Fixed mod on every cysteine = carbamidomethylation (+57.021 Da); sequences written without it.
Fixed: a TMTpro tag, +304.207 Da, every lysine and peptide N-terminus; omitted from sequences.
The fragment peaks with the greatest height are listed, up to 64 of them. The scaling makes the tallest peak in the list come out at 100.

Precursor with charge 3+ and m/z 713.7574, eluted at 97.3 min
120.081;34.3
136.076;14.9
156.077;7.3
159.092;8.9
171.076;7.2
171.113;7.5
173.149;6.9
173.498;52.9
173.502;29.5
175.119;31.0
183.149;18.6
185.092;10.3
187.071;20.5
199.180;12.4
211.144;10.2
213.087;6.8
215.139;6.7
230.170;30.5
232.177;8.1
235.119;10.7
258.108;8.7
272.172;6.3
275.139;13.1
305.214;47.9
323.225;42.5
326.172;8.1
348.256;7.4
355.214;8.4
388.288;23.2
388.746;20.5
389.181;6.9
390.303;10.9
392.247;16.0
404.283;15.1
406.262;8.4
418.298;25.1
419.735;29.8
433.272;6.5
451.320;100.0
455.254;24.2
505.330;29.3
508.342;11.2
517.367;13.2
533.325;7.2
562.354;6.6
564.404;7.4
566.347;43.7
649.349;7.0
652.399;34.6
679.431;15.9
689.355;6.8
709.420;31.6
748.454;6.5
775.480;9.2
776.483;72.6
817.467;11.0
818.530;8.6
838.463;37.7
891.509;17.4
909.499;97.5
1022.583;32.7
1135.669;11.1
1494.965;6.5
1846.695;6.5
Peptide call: SIFGEALLIDPLDK (confidence 99%)
Chemical formula: C87[13C]14H165N17[15N]4O28
Calculated monoisotopic mass: 2138.2484 Da
Precursor error: +0.9 ppm
Explained intensity: 56%
Backbone bonds with an ion: 13 of 13
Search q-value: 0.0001
Protein match: 1-phosphatidylinositol 4,5-bisphosphate phosphodiesterase beta-3 (Plcb3, Q99JE6)
Organism: Rattus norvegicus
Measured neutral mass: 2138.250 Da
Peak assignments:
- 451.32: y1
- 566.35: y2
- 679.43: y3
- 776.48: y4
- 388.75: y4²⁺
- 891.51: y5
- 392.25: b1
- 505.33: b2
- 652.40: b3
- 709.42: b4
- 838.46: b5
- 909.50: b6
- 1022.58: b7
- 1135.67: b8
- 183.15: internal PL-CO
- 185.09: internal DP-CO
- 187.07: internal GE
- 211.14: internal PL
- 213.09: internal DP
- 258.11: internal GEA
- 326.17: internal IDP
- 120.08: imm(F)
- 305.21: whole tag

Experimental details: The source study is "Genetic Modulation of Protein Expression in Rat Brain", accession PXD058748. Species of origin: Rattus norvegicus. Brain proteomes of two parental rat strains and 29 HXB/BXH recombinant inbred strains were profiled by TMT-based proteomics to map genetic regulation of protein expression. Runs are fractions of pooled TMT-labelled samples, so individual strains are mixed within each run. Experimental condition: material: whole brain. The digesting enzyme was trypsin. Mass spectrometer: Orbitrap Fusion. Fragmentation method: HCD.